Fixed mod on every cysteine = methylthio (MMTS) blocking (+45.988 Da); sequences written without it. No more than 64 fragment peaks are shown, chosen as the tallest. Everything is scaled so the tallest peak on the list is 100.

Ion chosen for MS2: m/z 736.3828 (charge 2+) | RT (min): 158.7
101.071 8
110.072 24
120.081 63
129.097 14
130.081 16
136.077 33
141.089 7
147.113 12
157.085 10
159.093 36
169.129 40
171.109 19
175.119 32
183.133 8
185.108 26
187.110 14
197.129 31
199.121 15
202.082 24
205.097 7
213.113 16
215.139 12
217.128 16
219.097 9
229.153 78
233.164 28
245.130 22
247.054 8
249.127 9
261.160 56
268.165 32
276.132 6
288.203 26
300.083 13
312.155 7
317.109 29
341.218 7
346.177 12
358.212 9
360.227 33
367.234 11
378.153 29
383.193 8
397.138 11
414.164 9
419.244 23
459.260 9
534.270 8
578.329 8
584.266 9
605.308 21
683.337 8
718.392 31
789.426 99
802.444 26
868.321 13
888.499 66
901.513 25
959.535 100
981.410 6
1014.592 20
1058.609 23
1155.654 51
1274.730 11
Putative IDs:
  SNDPVAVALADMLR, confident
Modified residues: none
Formula: C62H106N18O21S
Calculated mass: 1470.7501 Da
Mass error: +0.7 ppm
Share of listed intensity explained: 44%
Bonds covered: 12 of 13
Protein match: Tropomodulin 3 (TMOD3, A0A8V0ZT40)
Location: 239-252
Taxon: Gallus gallus
Measured neutral mass: 1470.751 Da
Matched peaks:
m/z 175.119: y1+
m/z 202.082: b2+
m/z 268.165: PVA internal
m/z 288.203: y2+
m/z 300.083: b3-NH3+
m/z 312.155: DPV internal
m/z 317.109: b3+
m/z 341.218: VAVA internal
m/z 367.234: PVAV internal
m/z 383.193: DPVA internal
m/z 397.138: b4-NH3+
m/z 414.164: b4+
m/z 419.244: y3+
m/z 534.270: y4+
m/z 578.329: y11++
m/z 584.266: b6+
m/z 605.308: y5+
m/z 683.337: b7+
m/z 718.392: y6+
m/z 789.426: y7+
m/z 888.499: y8+
m/z 959.535: y9+
m/z 1058.609: y10+
m/z 1155.654: y11+
Further peaks fit a co-eluting peptide: TPFLLVGTQIDLR, charge 2, m/z 736.93; its peaks: b3+ 346.177, b4+ 459.260, y7+ 802.444, y8+ 901.513, y9+ 1014.592

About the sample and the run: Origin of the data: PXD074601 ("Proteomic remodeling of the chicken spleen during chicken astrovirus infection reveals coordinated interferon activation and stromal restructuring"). Biological source: Gallus gallus. Sample conditions: strain: specific-pathogen-free White Leghorn; material: spleen; time: 4 days post-infection. Cleaved with trypsin. Acquisition was done on Q Exactive.